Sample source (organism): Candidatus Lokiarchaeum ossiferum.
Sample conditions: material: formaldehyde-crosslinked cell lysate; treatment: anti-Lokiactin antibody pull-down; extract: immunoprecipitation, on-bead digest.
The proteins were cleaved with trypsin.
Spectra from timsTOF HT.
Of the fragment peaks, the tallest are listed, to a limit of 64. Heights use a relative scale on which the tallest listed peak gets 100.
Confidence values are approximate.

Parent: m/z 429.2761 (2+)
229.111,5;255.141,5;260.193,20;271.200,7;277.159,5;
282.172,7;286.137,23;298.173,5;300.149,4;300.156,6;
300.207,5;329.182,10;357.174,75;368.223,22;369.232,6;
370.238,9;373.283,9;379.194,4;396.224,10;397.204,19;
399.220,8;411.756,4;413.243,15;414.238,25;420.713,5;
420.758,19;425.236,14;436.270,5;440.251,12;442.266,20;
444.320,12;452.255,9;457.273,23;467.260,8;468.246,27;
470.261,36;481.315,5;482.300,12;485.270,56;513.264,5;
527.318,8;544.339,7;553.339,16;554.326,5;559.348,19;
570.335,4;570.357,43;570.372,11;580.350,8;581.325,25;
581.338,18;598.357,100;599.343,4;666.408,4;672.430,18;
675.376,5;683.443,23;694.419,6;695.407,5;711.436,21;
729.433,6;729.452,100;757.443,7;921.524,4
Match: KGLDAIIK (confidence 99%)
Modifications: none
Elemental formula: C39H72N10O11
Precursor mass error: -0.6 ppm
Bond coverage: 7 of 7
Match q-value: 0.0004
Protein: ATP citrate synthase (NEF87_000072, A0ABY6HJT3)
Residues: 373-380
Taxon: Candidatus Lokiarchaeum
Order not shown by the fragments: none
Fragment ions:
mz,ion
260.193,y(2)
373.283,y(3)
444.320,y(4)
559.348,y(5)
672.430,y(6)
729.452,y(7)
414.238,b(4)
485.270,b(5)
598.357,b(6)
711.436,b(7)
396.224,b(4)-H2O
397.204,b(4)-NH3
467.260,b(5)-H2O
468.246,b(5)-NH3
580.350,b(6)-H2O
581.325,b(6)-NH3
694.419,b(7)-NH3
683.443,a(7)
420.758,precursor-NH3^2+
300.156,int. LDA
413.243,int. LDAI